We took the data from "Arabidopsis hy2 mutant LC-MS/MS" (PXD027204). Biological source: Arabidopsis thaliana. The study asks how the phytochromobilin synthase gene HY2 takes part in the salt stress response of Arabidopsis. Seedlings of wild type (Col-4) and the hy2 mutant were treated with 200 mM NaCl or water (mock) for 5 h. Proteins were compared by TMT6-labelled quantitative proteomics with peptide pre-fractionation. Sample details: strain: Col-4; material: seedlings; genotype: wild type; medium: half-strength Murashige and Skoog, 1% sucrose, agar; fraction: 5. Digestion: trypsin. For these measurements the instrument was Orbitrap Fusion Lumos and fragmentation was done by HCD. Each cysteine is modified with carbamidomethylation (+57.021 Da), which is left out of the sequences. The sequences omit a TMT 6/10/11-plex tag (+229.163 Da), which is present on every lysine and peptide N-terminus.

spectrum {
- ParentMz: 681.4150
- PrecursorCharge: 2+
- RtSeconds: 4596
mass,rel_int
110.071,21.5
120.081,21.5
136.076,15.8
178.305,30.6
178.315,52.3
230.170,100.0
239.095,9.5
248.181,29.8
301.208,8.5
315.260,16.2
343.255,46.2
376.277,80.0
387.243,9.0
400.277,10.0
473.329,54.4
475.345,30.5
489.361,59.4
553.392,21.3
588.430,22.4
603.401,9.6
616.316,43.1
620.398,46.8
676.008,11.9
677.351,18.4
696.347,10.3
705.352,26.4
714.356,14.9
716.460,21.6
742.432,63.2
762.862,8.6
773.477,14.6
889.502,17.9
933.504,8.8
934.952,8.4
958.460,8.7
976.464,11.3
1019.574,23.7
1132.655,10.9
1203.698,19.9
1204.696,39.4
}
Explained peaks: imm. F at 120.081 | whole tag at 230.170 | a1 at 315.260 | b1 at 343.255 | y1 at 376.277 | b2 at 400.277 | y2 at 473.329 | y3 at 620.398 | b6 at 742.432 | b7 at 889.502 | y8 at 1019.574
ID: IGGGLDFPK 99%
Precursor mass error: +2.5 ppm
Residues the ladder does not order: G3-D6